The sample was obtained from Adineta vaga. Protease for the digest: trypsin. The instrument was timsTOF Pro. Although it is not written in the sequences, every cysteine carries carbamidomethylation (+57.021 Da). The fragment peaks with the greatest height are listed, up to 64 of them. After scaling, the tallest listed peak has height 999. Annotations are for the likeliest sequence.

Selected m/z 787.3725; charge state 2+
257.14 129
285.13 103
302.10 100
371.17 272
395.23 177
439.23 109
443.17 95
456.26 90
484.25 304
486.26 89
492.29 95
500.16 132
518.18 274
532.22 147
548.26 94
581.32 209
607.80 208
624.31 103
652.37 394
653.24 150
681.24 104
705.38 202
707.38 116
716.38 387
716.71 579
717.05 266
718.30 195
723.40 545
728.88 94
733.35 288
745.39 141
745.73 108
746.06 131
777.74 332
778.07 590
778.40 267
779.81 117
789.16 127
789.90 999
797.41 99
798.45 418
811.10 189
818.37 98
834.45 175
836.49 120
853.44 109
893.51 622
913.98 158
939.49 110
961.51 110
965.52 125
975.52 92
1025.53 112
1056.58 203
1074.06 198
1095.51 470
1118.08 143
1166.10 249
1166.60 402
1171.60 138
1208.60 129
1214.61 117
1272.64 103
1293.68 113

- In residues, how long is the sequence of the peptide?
  The peptide is 15 residues long.

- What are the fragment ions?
  302.10 b3; 395.23 y3; 500.16 b5-H2O; 518.18 b5; 581.32 y5; 652.37 y6; 653.24 a6; 681.24 b6; 723.40 y7; 836.49 y8; 893.51 y9; 1056.58 y10; 1272.64 y12

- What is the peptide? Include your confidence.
  AN[Deamidated]DSEYGLAASVFTK
ID confidence: 0.95
Not ruled out: none found

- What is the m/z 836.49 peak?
  Identity of m/z 836.49: y8 - the last 8 residues (LAASVFTK), charge 1+.

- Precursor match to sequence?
  Calc. m/z 787.3727, error -0.2 ppm.

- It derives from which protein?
  Aldehyde dehydrogenase domain-containing protein (EDS130_LOCUS11269, A0A815UCC7, Adineta ricciae), residues 439 to 453.